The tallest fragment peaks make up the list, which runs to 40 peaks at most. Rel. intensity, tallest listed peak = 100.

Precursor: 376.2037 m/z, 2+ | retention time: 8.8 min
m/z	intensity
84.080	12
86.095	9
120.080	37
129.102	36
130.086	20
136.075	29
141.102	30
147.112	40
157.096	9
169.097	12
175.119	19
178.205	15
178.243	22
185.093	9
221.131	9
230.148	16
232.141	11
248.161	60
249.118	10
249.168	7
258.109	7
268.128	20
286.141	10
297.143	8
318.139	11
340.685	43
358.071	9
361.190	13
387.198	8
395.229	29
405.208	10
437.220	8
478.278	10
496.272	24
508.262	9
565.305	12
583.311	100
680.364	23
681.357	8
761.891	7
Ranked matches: {"APSTFTK": 0.99}
PTMs: none
Molecular formula: C34H54N8O11
Calculated mass: 750.3912 Da
Share of listed intensity explained: 69%
Cleavages seen: 6 of 6
Ion assignments:
84.080 K-NH3 immonium
120.080 F immonium
129.102 y1-H2O
130.086 y1-NH3
141.102 a2
147.112 y1
157.096 int. PS-CO
169.097 b2
185.093 int. PS
230.148 y2-H2O
248.161 y2
268.128 int. PST-H2O
286.141 int. PST
340.685 y6^2+
395.229 y3
496.272 y4
565.305 y5-H2O
583.311 y5
680.364 y6

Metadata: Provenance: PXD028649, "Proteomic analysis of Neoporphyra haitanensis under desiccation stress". Organism of origin: Pyropia haitanensis. Conditions of this sample: material: thalli; treatment: hydrated (control). enzyme=trypsin. How were the spectra acquired? On Orbitrap Fusion Lumos, using HCD.